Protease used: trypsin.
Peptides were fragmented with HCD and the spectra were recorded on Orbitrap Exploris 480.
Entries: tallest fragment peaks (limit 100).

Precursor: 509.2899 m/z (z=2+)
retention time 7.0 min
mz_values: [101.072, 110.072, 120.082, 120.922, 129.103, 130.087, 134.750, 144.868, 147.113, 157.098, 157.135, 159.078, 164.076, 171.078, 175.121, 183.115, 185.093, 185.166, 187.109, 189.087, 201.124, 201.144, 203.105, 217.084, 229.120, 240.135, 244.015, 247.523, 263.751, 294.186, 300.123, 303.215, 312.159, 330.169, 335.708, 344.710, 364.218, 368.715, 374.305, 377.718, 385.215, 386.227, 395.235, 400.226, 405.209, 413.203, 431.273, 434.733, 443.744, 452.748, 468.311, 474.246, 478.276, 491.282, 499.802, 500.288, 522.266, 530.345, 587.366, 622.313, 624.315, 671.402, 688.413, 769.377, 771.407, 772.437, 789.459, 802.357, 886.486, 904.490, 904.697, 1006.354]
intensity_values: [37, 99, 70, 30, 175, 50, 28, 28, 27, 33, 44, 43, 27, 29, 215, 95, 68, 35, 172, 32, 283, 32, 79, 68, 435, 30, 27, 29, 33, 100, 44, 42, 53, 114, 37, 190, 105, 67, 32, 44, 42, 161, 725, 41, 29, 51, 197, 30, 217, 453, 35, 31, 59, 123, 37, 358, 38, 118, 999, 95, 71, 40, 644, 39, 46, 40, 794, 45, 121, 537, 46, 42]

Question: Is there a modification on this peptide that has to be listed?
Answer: The answer is no.

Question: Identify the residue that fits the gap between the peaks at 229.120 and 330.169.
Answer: A difference of 101.049 is observed; it matches threonine (T), residue mass 101.048.

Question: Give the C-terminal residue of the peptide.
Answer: Arginine, R.

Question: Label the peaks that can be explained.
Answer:
175.121	y1
303.215	y2
431.273	y3
530.345	y4
587.366	y5
294.186	y5^2
688.413	y6
344.710	y6^2
789.459	y7
395.235	y7^2
904.490	y8
452.748	y8^2
229.120	b2
330.169	b3
335.708	y6-H2O^2
772.437	y7-NH3
386.227	y7-H2O^2
886.486	y8-H2O
443.744	y8-H2O^2
312.159	b3-H2O
413.203	b4-H2O
201.124	a2
500.288	parent-H2O^2
129.103	int GV-CO
157.098	int GV
159.078	int TG
185.093	int TT-H2O
189.087	int DT-CO
203.105	int TT
217.084	int DT
101.072	imm. Q

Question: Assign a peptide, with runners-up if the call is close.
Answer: LDTTGVQKR, 0.99